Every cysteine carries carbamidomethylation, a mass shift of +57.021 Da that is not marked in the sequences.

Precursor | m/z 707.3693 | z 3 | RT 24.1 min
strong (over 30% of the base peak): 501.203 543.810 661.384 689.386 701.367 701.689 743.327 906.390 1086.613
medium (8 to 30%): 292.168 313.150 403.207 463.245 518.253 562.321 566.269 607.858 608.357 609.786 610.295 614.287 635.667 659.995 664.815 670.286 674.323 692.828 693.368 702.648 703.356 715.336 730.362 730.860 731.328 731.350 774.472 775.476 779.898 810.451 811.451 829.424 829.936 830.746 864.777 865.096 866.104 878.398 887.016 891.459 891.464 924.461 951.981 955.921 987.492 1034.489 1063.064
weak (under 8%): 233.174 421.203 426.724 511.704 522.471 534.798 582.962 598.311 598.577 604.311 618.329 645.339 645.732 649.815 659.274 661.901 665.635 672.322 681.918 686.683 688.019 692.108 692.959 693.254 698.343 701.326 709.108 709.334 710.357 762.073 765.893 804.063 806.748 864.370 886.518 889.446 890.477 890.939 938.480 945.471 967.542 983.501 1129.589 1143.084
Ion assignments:
y5	463.245
y6	562.321
y7	661.384
y8	774.472
y11	1086.613
y11^2	543.810
y12^2	607.858
y13^2	689.386
y15^2	810.451
b4	501.203
b5	614.287
b6	743.327
b7	906.390
b8	1034.489
b9^2	566.269
b10^2	609.786
b12^2	730.362
b13^2	779.898
b14^2	829.424
b17^2	951.981
b18^2	987.492
y11-H2O^2	534.798
b11-H2O^2	664.815
a6	715.336
a7	878.398
p-H2O^3	701.367
p-NH3^3	701.689
internal PSQ	313.150
internal EYK	421.203
y12^2 iso1	608.357
b12^2 iso1	730.860
Peptide candidates:
#1 RDNDLEYKPSQIVVSTGAK 0.99
Calculated mass: 2119.0909 Da; Intensity explained: 57%; Cleavages seen: 13 of 18; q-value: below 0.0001; Observed mass: 2119.086 Da; Residues the ladder does not order: R1-D4, S15-G17

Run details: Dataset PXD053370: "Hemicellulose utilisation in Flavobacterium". Sample source (organism): Flavobacterium sp. F52. Sample conditions: strain: DSM2064 (UW101); material: whole cells; medium: minimal A medium with xyloglucan. Protease used: trypsin. Measurements were performed with Orbitrap Fusion as the instrument.